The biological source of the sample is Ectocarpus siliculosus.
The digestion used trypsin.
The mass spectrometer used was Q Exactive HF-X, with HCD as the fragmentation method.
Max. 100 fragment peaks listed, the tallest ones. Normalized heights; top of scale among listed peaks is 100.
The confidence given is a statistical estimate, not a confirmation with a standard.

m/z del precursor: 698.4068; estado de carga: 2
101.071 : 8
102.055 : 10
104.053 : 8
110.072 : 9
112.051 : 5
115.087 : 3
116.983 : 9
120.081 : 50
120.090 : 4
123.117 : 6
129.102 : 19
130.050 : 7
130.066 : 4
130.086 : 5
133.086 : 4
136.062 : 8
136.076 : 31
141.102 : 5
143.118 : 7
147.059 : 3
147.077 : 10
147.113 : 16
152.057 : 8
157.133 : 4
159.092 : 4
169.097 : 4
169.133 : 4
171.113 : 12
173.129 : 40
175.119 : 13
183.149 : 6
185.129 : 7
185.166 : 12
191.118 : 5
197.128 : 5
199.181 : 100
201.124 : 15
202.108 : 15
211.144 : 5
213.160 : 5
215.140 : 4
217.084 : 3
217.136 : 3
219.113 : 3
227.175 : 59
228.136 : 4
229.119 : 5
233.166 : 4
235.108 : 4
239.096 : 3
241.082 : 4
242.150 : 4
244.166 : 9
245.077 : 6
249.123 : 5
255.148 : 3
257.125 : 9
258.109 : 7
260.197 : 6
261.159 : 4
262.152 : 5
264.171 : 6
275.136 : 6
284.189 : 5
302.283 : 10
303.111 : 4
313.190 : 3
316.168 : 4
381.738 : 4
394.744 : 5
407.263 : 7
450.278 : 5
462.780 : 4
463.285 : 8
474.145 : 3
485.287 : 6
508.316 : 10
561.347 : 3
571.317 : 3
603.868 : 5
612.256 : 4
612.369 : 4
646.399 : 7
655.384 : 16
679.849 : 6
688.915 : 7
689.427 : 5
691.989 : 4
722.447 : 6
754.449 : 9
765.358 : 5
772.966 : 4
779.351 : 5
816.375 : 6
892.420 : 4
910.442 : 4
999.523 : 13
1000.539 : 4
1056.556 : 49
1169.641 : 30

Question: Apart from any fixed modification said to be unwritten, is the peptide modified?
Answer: The answer is no.

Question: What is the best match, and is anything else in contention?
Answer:
  LIIGGGMVFTFLK - 0.99

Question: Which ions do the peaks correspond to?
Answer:
104.05	immonium M
120.08	immonium F
129.10	y1-H2O
130.09	y1-NH3
143.12	IG-CO internal
147.11	y1
171.11	IG internal
199.18	a2
227.18	b2
228.14	IGG internal
233.17	FL-CO internal
249.12	FT internal
260.20	y2
261.16	FL internal
303.11	GGGM internal
407.26	y3
508.32	y4
655.38	y5
754.45	y6
1056.56	y10
1169.64	y11